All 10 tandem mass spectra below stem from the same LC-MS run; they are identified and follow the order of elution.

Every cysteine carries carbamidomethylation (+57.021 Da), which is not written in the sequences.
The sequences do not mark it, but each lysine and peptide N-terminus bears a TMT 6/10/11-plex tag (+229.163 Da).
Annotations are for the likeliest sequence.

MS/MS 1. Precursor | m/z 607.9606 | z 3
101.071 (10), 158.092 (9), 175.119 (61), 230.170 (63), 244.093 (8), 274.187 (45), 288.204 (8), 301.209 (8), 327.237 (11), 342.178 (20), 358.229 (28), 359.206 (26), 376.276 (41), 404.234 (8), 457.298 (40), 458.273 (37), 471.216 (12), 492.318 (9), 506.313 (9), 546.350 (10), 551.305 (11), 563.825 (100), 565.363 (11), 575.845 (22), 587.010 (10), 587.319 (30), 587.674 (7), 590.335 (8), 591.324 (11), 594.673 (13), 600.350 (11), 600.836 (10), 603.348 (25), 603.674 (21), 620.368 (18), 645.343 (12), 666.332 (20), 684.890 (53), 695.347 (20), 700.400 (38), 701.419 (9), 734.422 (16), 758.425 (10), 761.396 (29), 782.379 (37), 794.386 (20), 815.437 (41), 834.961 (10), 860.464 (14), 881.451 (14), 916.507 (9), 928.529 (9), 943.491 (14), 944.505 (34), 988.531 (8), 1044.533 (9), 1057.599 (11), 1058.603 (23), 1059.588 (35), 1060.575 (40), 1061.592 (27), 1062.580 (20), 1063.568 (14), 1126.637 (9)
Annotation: [(101.071, "immonium Q"), (158.092, "y(1)-NH3"), (175.119, "y(1)"), (230.170, "intact tag"), (404.234, "b(2)"), (551.305, "b(3)"), (666.332, "b(4)"), (695.347, "y(6)"), (782.379, "y(7)"), (794.386, "b(5)"), (881.451, "y(8)")]
Suggested sequence: SSFDQM(+15.99)VSGTSFQR [probable, 90%]
Elemental formula: C74[13C]4H121N20[15N]O27S
Theoretical neutral mass: 1820.8566 Da
Precursor neutral mass: 1820.860 Da

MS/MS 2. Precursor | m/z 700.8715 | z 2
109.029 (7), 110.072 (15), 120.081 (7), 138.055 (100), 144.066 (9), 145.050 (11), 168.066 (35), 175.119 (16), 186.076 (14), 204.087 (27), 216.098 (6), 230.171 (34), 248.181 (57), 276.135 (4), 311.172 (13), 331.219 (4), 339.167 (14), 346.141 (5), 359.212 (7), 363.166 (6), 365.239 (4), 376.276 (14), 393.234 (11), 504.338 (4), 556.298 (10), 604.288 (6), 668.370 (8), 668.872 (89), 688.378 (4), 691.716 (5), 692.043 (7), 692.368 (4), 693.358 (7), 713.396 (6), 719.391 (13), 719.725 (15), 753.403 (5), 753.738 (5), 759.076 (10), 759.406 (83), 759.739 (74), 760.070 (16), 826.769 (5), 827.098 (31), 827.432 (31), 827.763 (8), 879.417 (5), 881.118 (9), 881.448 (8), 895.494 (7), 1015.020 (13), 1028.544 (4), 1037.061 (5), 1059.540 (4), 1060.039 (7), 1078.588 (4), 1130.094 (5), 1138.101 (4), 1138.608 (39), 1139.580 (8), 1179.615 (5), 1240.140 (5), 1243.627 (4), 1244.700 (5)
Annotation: [(120.081, "immonium F"), (230.171, "intact tag"), (331.219, "a(1)"), (359.212, "b(1)"), (376.276, "y(1)"), (668.872, "p-CH4SO++"), (692.368, "p-NH3++"), (895.494, "y(6)")]
Suggested sequence: EM(+15.99)PSMFGK [probable, 85%]
Elemental formula: C56[13C]8H103N11[15N]2O17S2
Theoretical neutral mass: 1399.7245 Da
Precursor neutral mass: 1399.728 Da

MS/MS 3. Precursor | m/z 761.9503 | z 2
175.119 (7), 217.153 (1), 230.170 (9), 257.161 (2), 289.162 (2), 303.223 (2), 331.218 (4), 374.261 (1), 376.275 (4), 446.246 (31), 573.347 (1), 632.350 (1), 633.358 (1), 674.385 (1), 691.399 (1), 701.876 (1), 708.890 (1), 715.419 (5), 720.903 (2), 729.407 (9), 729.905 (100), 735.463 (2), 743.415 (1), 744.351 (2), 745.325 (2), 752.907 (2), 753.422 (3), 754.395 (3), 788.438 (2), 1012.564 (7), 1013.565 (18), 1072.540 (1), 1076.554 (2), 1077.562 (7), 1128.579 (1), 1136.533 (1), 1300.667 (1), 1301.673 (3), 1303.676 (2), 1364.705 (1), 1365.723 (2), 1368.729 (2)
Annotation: [(230.170, "intact tag"), (303.223, "a(1)"), (331.218, "b(1)"), (376.275, "y(1)"), (573.347, "b(3)"), (735.463, "y(4)"), (788.438, "b(5)")]
Suggested sequence: TLETNPYVK [probable, 90%]
Elemental formula: C64[13C]8H117N13[15N]2O20
Theoretical neutral mass: 1521.8808 Da
Precursor neutral mass: 1521.886 Da

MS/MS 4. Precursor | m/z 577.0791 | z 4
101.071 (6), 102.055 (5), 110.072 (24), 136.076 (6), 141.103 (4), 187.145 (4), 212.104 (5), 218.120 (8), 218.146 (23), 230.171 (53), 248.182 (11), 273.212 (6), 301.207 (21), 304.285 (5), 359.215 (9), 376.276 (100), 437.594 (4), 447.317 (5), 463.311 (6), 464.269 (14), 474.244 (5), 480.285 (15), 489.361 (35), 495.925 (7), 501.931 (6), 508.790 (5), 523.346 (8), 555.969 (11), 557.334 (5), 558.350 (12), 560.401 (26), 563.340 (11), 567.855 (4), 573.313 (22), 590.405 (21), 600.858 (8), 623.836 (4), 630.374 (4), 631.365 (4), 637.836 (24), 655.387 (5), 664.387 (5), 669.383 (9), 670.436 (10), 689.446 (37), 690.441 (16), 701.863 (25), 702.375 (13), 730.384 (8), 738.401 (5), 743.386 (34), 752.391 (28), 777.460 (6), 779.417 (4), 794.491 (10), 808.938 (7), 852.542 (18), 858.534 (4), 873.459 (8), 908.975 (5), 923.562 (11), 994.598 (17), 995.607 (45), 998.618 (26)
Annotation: [(101.071, "immonium Q"), (102.055, "immonium E"), (230.171, "intact tag"), (359.215, "b(1)"), (376.276, "y(1)"), (474.244, "b(2)"), (480.285, "b(4)++"), (489.361, "y(2)"), (508.790, "b(5)++"), (560.401, "y(3)"), (573.313, "b(6)++"), (637.836, "b(7)++"), (689.446, "y(4)"), (701.863, "b(8)++"), (743.386, "b(9)-H2O++"), (752.391, "b(9)++"), (808.938, "b(10)++"), (873.459, "b(11)++"), (908.975, "b(12)++")]
Suggested sequence: EDQKGEEQTIEALK [secure, 99%]
Elemental formula: C91[13C]12H172N21[15N]3O34
Theoretical neutral mass: 2304.2781 Da
Precursor neutral mass: 2304.287 Da

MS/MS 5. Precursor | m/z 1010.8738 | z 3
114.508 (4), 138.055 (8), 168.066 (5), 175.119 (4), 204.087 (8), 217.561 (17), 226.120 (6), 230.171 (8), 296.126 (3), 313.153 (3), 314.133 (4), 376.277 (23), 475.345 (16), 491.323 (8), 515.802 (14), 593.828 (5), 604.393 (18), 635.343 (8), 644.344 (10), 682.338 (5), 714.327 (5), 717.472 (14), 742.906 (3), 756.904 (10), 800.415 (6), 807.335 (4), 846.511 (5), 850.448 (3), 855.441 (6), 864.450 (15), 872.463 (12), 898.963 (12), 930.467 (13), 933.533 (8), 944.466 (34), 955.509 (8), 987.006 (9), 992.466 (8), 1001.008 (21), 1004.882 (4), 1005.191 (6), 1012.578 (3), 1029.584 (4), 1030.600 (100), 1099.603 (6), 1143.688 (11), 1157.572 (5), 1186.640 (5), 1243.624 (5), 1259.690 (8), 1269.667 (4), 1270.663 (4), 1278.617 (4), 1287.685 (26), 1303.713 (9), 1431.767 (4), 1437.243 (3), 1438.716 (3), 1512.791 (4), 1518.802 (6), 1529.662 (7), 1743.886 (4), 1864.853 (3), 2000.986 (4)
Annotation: [(226.120, "PQ internal"), (230.171, "intact tag"), (296.126, "PSE-H2O internal"), (313.153, "PQS internal"), (314.133, "PSE internal"), (376.277, "y(1)"), (475.345, "y(2)"), (515.802, "y(7)++"), (593.828, "b(10)++"), (604.393, "y(3)"), (635.343, "b(11)-H2O++"), (644.344, "b(11)++"), (714.327, "PQSQCL internal"), (717.472, "y(4)"), (756.904, "b(13)++"), (800.415, "b(14)++"), (846.511, "y(5)"), (855.441, "b(15)-H2O++"), (864.450, "b(15)++"), (872.463, "y(13)++"), (933.533, "y(6)"), (944.466, "b(16)++"), (1001.008, "b(17)++"), (1004.882, "p-H2O+++"), (1005.191, "p-NH3+++"), (1012.578, "y(7)-H2O"), (1030.600, "y(7)"), (1099.603, "b(9)"), (1143.688, "y(8)"), (1157.572, "b(20)++"), (1186.640, "b(10)"), (1259.690, "a(11)"), (1269.667, "b(11)-H2O"), (1270.663, "b(11)-NH3"), (1278.617, "b(22)++"), (1287.685, "b(11)"), (1303.713, "y(9)"), (1431.767, "y(10)"), (1512.791, "b(13)"), (1518.802, "y(11)"), (2000.986, "b(17)")]
Suggested sequence: VRPSTGNSASTPQSQCLPSEIEVK [secure, 99%]
Elemental formula: C122[13C]8H218N34[15N]2O44S
Theoretical neutral mass: 3029.5857 Da
Precursor neutral mass: 3029.600 Da

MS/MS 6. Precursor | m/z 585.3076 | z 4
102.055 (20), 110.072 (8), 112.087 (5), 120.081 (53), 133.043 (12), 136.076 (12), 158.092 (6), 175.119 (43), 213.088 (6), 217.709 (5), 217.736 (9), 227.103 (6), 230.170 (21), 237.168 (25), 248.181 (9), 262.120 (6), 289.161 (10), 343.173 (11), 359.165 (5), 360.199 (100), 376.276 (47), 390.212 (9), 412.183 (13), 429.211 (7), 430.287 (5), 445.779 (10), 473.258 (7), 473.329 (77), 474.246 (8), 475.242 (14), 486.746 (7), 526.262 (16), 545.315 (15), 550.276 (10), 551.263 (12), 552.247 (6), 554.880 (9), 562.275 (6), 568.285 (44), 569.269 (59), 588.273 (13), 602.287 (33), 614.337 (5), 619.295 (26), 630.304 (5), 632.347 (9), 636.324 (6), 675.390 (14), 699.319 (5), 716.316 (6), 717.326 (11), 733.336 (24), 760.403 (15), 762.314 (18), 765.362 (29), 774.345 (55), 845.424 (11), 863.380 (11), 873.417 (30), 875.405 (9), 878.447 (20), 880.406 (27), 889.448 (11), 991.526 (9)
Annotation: [(102.055, "immonium E"), (230.170, "intact tag"), (237.168, "y(2)++"), (376.276, "y(1)"), (430.287, "b(2)"), (473.329, "y(2)"), (545.315, "b(3)"), (614.337, "b(4)-H2O"), (632.347, "b(4)"), (675.390, "y(4)"), (760.403, "b(5)"), (845.424, "y(14)-NH3++"), (889.448, "b(6)")]
Suggested sequence: VTDSQETESASSLVSDPK [probable, 90%]
Elemental formula: C92[13C]8H166N22[15N]2O39
Theoretical neutral mass: 2337.1953 Da
Precursor neutral mass: 2337.201 Da
Likely co-fragmented peptide: EDNEGVFNGSWGGR, 3+, precursor 584.94. Ions: y(1) 175.119, y(3) 289.161, y(4) 475.242, y(5) 562.275, y(6) 619.295, b(4) 717.326, y(7) 733.336, b(5) 774.345, b(6) 873.417, y(8) 880.406

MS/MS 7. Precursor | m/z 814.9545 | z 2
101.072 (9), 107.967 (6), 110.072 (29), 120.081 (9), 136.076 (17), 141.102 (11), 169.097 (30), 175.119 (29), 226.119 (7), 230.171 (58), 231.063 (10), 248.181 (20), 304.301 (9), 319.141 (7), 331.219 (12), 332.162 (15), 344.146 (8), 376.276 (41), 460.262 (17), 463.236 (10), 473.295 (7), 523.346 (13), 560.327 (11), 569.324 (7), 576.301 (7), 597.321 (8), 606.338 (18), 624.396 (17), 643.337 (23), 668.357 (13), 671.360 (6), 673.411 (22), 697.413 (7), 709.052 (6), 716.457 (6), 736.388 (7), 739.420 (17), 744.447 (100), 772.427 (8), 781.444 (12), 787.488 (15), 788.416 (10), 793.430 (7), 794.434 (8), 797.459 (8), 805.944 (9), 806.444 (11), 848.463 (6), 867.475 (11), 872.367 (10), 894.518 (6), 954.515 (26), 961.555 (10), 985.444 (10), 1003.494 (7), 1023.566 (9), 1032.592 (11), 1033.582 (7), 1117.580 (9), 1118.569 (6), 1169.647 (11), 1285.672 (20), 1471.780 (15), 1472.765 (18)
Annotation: [(110.072, "immonium H"), (120.081, "immonium F"), (175.119, "y(1)"), (230.171, "intact tag"), (319.141, "GFN internal"), (331.219, "b(1)"), (460.262, "b(2)"), (569.324, "a(3)"), (597.321, "b(3)"), (606.338, "y(5)"), (668.357, "b(4)"), (671.360, "b(10)++"), (781.444, "b(5)"), (805.944, "p-H2O++"), (806.444, "p-NH3++"), (848.463, "y(7)"), (894.518, "b(6)"), (961.555, "y(8)"), (1023.566, "b(7)"), (1032.592, "y(9)"), (1169.647, "y(10)")]
Suggested sequence: TEHALLEGFNIR [secure, 99%]
Elemental formula: C70[13C]4H118N19[15N]O21
Theoretical neutral mass: 1627.8885 Da
Precursor neutral mass: 1627.894 Da

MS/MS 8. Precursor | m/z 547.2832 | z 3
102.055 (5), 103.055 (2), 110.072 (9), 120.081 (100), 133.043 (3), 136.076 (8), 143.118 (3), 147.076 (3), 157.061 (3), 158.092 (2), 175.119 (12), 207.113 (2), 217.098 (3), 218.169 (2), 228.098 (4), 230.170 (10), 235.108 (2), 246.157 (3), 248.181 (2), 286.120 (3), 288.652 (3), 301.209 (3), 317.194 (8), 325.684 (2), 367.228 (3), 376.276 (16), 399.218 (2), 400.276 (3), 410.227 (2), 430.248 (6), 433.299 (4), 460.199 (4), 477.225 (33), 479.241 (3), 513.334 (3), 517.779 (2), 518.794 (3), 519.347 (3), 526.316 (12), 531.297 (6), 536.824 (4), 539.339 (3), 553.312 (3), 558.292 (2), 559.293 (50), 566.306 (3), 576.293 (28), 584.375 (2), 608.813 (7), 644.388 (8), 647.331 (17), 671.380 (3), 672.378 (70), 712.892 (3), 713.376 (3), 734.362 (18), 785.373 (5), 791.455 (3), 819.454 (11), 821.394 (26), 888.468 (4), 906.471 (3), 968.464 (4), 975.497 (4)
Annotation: [(102.055, "immonium E"), (120.081, "immonium F"), (133.043, "immonium C(cam)"), (158.092, "y(1)-NH3"), (175.119, "y(1)"), (207.113, "FS-CO internal"), (217.098, "FS-H2O internal"), (230.170, "intact tag"), (235.108, "FS internal"), (246.157, "y(2)"), (288.652, "y(5)++"), (301.209, "b(1)"), (317.194, "y(3)"), (430.248, "b(2)"), (460.199, "y(4)-NH3"), (477.225, "y(4)"), (531.297, "a(3)"), (559.293, "b(3)"), (576.293, "y(5)"), (647.331, "y(6)"), (672.378, "b(4)"), (734.362, "y(7)"), (791.455, "a(5)"), (819.454, "b(5)"), (821.394, "y(8)"), (888.468, "b(6)-H2O"), (906.471, "b(6)"), (968.464, "y(9)"), (975.497, "b(7)-H2O")]
Suggested sequence: AEELFSSAVCAAR [secure, 99%]
Elemental formula: C67[13C]4H115N18[15N]O23S
Theoretical neutral mass: 1638.8238 Da
Precursor neutral mass: 1638.828 Da

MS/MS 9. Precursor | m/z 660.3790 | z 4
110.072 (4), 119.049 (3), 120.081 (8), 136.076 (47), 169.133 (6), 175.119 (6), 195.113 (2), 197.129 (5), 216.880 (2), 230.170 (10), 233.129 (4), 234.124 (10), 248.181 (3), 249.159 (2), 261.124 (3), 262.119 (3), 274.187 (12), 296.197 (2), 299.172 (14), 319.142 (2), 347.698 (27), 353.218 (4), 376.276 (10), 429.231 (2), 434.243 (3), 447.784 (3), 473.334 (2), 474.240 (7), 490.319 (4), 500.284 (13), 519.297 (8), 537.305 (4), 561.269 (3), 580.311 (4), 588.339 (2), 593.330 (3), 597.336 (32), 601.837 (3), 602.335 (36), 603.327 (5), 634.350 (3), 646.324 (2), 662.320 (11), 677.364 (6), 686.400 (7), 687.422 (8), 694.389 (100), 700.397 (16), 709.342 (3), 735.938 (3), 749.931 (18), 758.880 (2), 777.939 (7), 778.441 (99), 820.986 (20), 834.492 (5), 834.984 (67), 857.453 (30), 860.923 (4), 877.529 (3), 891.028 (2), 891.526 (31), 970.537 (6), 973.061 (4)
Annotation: [(136.076, "immonium Y"), (169.133, "PV-CO internal"), (175.119, "y(1)"), (195.113, "PP internal"), (197.129, "PV internal"), (230.170, "intact tag"), (233.129, "YP-CO internal"), (261.124, "YP internal"), (274.187, "y(2)"), (296.197, "PVV internal"), (299.172, "y(5)++"), (347.698, "y(6)++"), (353.218, "PVVG internal"), (429.231, "y(7)++"), (474.240, "b(2)"), (500.284, "y(4)"), (561.269, "b(3)"), (580.311, "y(5)-NH3"), (593.330, "b(7)-H2O++"), (597.336, "y(5)"), (602.335, "b(7)++"), (662.320, "b(4)"), (677.364, "y(6)-NH3"), (694.389, "y(6)"), (700.397, "b(9)++"), (749.931, "b(10)++"), (778.441, "b(11)++"), (834.984, "b(12)++"), (857.453, "y(7)"), (891.526, "b(13)++"), (970.537, "y(8)"), (973.061, "b(14)++")]
Suggested sequence: EDSTPSKPVVGIIYPPPEVR [secure, 99%]
Elemental formula: C115[13C]8H198N26[15N]2O35
Theoretical neutral mass: 2637.4783 Da
Precursor neutral mass: 2637.487 Da

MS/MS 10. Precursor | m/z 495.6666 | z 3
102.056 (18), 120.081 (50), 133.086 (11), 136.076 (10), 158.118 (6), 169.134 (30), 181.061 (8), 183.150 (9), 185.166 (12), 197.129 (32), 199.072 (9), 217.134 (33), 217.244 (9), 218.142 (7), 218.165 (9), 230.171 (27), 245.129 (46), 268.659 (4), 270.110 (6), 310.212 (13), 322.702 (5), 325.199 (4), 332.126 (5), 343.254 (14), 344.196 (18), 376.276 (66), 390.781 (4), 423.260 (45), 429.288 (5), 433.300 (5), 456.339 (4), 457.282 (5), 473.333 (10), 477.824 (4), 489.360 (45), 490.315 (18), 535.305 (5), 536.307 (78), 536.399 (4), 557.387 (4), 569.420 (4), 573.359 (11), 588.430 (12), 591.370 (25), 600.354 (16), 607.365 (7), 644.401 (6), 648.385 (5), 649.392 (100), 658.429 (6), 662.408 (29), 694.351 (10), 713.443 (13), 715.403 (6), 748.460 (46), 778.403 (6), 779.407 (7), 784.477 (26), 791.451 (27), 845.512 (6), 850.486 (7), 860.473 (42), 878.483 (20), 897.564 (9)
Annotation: [(102.056, "immonium E"), (230.171, "intact tag"), (343.254, "b(1)"), (376.276, "y(1)"), (489.360, "y(2)"), (588.430, "y(3)"), (600.354, "b(3)"), (713.443, "b(4)"), (784.477, "b(5)"), (897.564, "b(6)")]
Suggested sequence: LQELALVLK [secure, 99%]
Elemental formula: C64[13C]8H127N13[15N]2O17
Theoretical neutral mass: 1483.9743 Da
Precursor neutral mass: 1483.978 Da

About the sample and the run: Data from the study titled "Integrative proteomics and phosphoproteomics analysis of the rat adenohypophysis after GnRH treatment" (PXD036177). This one is from Rattus norvegicus. Proteins were proteolysed with trypsin. Mass spectrometer Q Exactive HF, fragmentation HCD.